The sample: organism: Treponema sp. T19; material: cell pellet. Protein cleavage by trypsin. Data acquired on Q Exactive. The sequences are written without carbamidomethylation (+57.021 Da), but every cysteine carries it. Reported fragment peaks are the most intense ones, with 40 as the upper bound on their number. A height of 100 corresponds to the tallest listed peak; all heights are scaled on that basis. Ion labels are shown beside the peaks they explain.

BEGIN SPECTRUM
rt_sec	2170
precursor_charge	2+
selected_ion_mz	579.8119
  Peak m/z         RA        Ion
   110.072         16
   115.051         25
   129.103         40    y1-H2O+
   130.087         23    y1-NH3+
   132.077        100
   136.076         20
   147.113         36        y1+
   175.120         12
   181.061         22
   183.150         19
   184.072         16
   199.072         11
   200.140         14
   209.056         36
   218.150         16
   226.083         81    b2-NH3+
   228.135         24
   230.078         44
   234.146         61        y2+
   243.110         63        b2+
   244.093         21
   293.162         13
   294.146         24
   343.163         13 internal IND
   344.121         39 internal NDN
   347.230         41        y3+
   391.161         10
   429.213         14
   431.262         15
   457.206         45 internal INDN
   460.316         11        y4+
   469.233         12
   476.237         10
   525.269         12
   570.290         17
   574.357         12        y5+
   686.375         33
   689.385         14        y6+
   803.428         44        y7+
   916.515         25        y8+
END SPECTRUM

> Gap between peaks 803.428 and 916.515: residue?
The two peaks differ by 113.087; this matches leucine or isoleucine (L/I), residue mass 113.084.

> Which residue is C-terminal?
Lysine (K).

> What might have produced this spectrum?
NQINDNILSK
Estimated probability: 99%
Also possible: none